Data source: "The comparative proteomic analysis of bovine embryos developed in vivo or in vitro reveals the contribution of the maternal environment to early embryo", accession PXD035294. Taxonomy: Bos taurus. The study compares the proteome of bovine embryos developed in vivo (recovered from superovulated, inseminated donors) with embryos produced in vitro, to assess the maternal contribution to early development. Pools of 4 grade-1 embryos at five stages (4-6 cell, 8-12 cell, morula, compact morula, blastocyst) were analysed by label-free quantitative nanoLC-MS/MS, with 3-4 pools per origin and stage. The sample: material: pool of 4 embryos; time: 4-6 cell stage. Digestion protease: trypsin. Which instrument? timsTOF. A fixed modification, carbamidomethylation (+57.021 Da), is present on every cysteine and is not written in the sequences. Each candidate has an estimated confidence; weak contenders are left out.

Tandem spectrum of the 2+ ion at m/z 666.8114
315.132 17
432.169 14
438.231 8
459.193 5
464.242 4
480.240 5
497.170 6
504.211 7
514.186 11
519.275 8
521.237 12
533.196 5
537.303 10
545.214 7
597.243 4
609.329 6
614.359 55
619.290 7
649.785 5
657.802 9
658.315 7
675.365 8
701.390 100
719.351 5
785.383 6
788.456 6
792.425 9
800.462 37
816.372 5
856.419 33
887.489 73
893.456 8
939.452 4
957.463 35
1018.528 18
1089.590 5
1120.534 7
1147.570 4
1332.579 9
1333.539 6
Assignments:
438.231 y(4)
537.303 y(5) +V
785.383 y(7) +TM[Oxidation]
856.419 y(8) +A
957.463 y(9) +T
1120.534 y(10) +Y
792.425 y(8)-CH4SO
939.452 y(9)-H2O
459.193 b(4)-H2O
657.802 precursor-H2O²⁺
Best candidate: DPYTATM[Oxidation]VGFSK [99%]
Formula: C59H89N13O20S
Calculated mass: 1331.6068 Da
Share of listed intensity explained: 21%
Bond coverage: 6 of 11
Precursor neutral mass: 1331.608 Da
Order taken from the database: D1-P2, T6-M7, G9-K12